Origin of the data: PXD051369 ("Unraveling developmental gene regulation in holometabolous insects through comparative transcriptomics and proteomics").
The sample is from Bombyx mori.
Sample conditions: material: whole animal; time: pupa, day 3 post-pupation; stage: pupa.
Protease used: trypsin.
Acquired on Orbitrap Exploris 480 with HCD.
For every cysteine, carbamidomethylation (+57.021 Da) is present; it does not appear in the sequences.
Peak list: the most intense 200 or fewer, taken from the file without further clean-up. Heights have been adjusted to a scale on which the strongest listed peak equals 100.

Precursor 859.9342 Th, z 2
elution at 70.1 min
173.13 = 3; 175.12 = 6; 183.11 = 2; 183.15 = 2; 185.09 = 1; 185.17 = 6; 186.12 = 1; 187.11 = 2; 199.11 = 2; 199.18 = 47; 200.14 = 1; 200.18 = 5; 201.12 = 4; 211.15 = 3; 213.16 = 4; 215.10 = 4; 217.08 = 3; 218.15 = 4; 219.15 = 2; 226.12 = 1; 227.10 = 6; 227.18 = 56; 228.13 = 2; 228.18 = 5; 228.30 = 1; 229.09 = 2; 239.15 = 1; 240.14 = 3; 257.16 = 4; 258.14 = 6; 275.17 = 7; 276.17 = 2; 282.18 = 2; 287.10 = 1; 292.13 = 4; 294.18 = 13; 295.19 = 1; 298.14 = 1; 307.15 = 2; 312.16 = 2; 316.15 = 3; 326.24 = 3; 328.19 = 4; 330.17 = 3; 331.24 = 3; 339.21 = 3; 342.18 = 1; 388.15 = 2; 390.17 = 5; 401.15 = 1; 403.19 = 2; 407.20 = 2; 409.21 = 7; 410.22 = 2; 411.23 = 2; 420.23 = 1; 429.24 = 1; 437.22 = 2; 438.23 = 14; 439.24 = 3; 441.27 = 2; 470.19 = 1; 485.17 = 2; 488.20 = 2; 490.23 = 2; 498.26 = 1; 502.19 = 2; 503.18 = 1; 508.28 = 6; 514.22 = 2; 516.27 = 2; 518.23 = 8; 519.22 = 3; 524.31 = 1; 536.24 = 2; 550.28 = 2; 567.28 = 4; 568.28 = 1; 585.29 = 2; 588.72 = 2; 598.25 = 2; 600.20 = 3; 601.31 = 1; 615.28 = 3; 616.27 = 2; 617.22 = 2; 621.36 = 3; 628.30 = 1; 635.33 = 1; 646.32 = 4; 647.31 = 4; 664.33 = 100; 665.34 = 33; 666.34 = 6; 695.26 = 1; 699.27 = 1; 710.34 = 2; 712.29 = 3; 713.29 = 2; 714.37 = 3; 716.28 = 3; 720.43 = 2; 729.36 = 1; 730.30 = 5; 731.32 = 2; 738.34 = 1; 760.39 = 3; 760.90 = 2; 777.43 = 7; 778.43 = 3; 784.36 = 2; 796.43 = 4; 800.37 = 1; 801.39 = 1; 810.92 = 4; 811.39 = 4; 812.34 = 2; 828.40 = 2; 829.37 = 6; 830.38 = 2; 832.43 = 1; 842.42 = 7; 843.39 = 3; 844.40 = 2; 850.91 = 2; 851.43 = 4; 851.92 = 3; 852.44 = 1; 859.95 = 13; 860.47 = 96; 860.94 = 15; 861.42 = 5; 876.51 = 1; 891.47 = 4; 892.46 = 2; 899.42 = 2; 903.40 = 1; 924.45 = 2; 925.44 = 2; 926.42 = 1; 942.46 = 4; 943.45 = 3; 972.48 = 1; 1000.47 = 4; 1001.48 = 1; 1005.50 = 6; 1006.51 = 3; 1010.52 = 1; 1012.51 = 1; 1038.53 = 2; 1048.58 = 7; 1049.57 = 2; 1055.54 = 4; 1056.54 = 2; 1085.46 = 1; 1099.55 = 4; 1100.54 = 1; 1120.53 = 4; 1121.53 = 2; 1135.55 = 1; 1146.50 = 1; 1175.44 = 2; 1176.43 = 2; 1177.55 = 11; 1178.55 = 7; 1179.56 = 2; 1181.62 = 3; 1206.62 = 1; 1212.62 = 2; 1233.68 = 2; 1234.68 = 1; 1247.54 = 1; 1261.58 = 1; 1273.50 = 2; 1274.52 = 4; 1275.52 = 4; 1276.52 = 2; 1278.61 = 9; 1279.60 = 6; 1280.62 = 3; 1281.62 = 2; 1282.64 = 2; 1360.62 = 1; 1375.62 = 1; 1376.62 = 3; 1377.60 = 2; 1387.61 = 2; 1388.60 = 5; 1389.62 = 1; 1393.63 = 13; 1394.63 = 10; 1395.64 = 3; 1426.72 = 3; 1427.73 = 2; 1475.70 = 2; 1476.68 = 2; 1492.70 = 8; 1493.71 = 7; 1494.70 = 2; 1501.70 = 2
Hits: {"ILVDTGDNNIPEYQK": 0.99}
Elemental formula: C75H119N19O27
Precursor error: +0.9 ppm
Explained intensity: 56%
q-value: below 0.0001
Organism: Bombyx mori
Measured neutral mass: 1717.854 Da
Order taken from the database: Q14-K15
Matched peaks:
y2 +QK	275.17
y3 +Y	438.23
y4 +E	567.28
y5 +P	664.33
y6 +I	777.43
y7 +N	891.47
y8 +N	1005.50
y9 +D	1120.53
y10 +G	1177.55
y11 +T	1278.61
y12 +D	1393.63
y13 +V	1492.70
b2 +IL	227.18
b3 +V	326.24
b4 +D	441.27
b7 +TGD	714.37
b9 +NN	942.46
b10 +I	1055.54
y2-18	257.16
y2-17	258.14
y3-18	420.23
y5-18	646.32
y5-17	647.31
y6-17	760.39
y11-17	1261.58
y12-18	1375.62
y12-17	1376.62
y13-17^2	738.34
b5-18	524.31
b8-17	811.39
b9-18	924.45
a2	199.18
p-17^2	851.43
IP-28 internal	183.15
LV-28 internal	185.17
VD-28 internal	187.11
PE-28 internal	199.11
NI-28 internal	200.14
IP internal	211.15
LV internal	213.16
VD internal	215.10
DT internal	217.08
PE internal	227.10
NI internal	228.13
NN internal	229.09
GDN internal	287.10
YQ internal	292.13
VDT-18 internal	298.14
VDT internal	316.15
LVD internal	328.19
NNI internal	342.18
TGDN internal	388.15
PEY internal	390.17
GDNN internal	401.15
LVDT internal	429.24
PEYQ internal	518.23
a2 13C	200.18
b2 13C	228.18
y3 13C	439.24
PEYQ internal 13C	519.22
y4 13C	568.28
y5 13C	665.34
y5 13C2	666.34
y6 13C	778.43
p-17^2 13C	851.92
y7 13C	892.46
y8 13C	1006.51
b10 13C	1056.54
y9 13C	1121.53
y10 13C	1178.55
y10 13C2	1179.56
y11 13C	1279.60
y12 13C	1394.63
y12 13C2	1395.64
y13 13C	1493.71
y13 13C2	1494.70